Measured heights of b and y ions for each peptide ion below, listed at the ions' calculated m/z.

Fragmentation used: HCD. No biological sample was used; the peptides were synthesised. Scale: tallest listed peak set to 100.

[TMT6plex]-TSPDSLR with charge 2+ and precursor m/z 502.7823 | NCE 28
<pre>
    175.119, 33.01 <y1>
    288.203, 2.00 <y2>
    331.218, 7.00 <b1>
    375.235, 100.00 <y3>
    418.250, 8.00 <b2>
    587.315, 4.00 <y5>
    630.330, 87.99 <b4>
    674.347, 7.00 <y6>
    717.362, 18.01 <b5>
    830.446, 17.00 <b6>
</pre>

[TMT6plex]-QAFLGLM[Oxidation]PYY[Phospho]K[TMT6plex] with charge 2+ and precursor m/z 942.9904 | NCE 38
<pre>
    358.229, 95.02 <b1>
    376.276, 52.98 <y1>
    429.266, 95.02 <b2>
    576.334, 100.00 <b3>
    619.305, 27.00 <y2>
    689.418, 52.00 <b4>
    746.440, 66.02 <b5>
    782.369, 8.00 <y3>
    859.524, 54.00 <b6>
    879.422, 98.00 <y4>
    1006.559, 8.00 <b7>
</pre>

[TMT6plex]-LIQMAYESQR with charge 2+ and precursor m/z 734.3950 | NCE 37
<pre>
    175.119, 49.00 <y1>
    303.178, 7.00 <y2>
    343.254, 100.00 <b1>
    390.210, 41.99 <y3>
    456.338, 40.99 <b2>
    519.252, 7.00 <y4>
    584.397, 56.01 <b3>
    682.315, 10.00 <y5>
    715.437, 42.99 <b4>
    753.353, 17.00 <y6>
    786.474, 56.98 <b5>
    884.393, 20.00 <y7>
    949.538, 20.00 <b6>
    1012.452, 32.01 <y8>
    1078.580, 17.00 <b7>
    1125.536, 43.99 <y9>
    1165.612, 5.00 <b8>
    1293.671, 10.00 <b9>
</pre>

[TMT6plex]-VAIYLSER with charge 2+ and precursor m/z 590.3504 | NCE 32
<pre>
    175.119, 100.00 <y1>
    304.162, 4.00 <y2>
    329.239, 54.98 <b1>
    391.194, 5.00 <y3>
    400.276, 37.99 <b2>
    504.278, 7.00 <y4>
    513.360, 56.01 <b3>
    667.341, 21.00 <y5>
    676.423, 70.02 <b4>
    780.425, 20.00 <y6>
    789.507, 52.98 <b5>
    851.462, 93.02 <y7>
    876.539, 26.00 <b6>
    1005.582, 37.99 <b7>
</pre>

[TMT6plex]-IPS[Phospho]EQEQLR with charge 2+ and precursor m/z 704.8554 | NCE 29
<pre>
    175.119, 23.00 <y1>
    288.203, 2.00 <y2>
    343.254, 100.00 <b1>
    416.262, 9.00 <y3>
    440.307, 1.00 <b2>
    533.732, 2.00 <y8^2>
    545.304, 4.00 <y4>
    673.363, 10.00 <y5>
    802.405, 7.00 <y6>
    993.449, 1.00 <b6>
    1066.456, 6.00 <y8>
    1234.592, 1.00 <b8>
</pre>

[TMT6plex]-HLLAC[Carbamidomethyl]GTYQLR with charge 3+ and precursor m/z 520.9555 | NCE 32
<pre>
    175.119, 21.74 <y1>
    184.118, 3.26 <b1^2>
    240.660, 17.40 <b2^2>
    288.203, 6.52 <y2>
    290.166, 2.17 <y4^2>
    297.202, 32.62 <b3^2>
    332.721, 19.57 <b4^2>
    340.690, 2.17 <y5^2>
    367.229, 70.65 <b1>
    412.736, 5.44 <b5^2>
    416.262, 15.22 <y3>
    441.247, 2.17 <b6^2>
    449.216, 9.78 <y7^2>
    480.313, 100.00 <b2>
    484.735, 1.09 <y8^2>
    491.771, 1.09 <b7^2>
    579.325, 29.35 <y4>
    593.397, 38.04 <b3>
    664.434, 35.86 <b4>
    680.373, 19.57 <y5>
    693.874, 1.09 <b10^2>
    737.394, 71.73 <y6>
    824.465, 3.26 <b5>
    881.486, 2.17 <b6>
    897.425, 52.20 <y7>
    968.462, 42.38 <y8>
    1081.546, 2.17 <y9>
</pre>

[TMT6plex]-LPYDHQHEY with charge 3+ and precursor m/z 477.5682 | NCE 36
<pre>
    182.081, 18.01 <y1>
    343.254, 100.00 <b1>
    357.154, 2.00 <y5^2>
    428.232, 17.00 <b5^2>
    440.307, 5.00 <b2>
    448.183, 7.00 <y3>
    492.261, 25.00 <b6^2>
    560.790, 5.00 <b7^2>
    576.241, 1.00 <y4>
    603.370, 10.00 <b3>
    625.312, 1.00 <b8^2>
    713.300, 2.00 <y5>
    718.397, 58.01 <b4>
    828.327, 2.00 <y6>
    855.456, 16.00 <b5>
    983.515, 11.00 <b6>
</pre>

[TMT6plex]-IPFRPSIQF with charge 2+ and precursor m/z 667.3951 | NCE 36
<pre>
    166.086, 2.00 <y1>
    294.145, 3.00 <y2>
    343.254, 46.00 <b1>
    372.242, 4.00 <b4^2>
    464.284, 3.00 <b6^2>
    520.826, 2.00 <b7^2>
    584.856, 11.00 <b8^2>
    587.375, 4.00 <b3>
    591.314, 8.00 <y5>
    743.477, 2.00 <b4>
    747.415, 2.00 <y6>
    894.483, 3.00 <y7>
    991.536, 100.00 <y8>
    1040.645, 2.00 <b7>
</pre>

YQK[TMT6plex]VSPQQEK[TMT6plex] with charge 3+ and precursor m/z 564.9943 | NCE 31
<pre>
    292.129, 17.00 <b2>
    325.197, 37.01 <b3^2>
    376.276, 34.01 <y1>
    418.247, 18.99 <b5^2>
    429.748, 89.01 <y5^2>
    466.774, 11.00 <b6^2>
    473.264, 22.00 <y6^2>
    505.318, 34.01 <y2>
    530.803, 12.00 <b7^2>
    633.377, 62.99 <y3>
    649.387, 24.00 <b3>
    701.427, 24.00 <y8^2>
    748.456, 22.00 <b4>
    761.435, 13.00 <y4>
    835.488, 60.01 <b5>
    858.488, 100.00 <y5>
    945.520, 22.00 <y6>
</pre>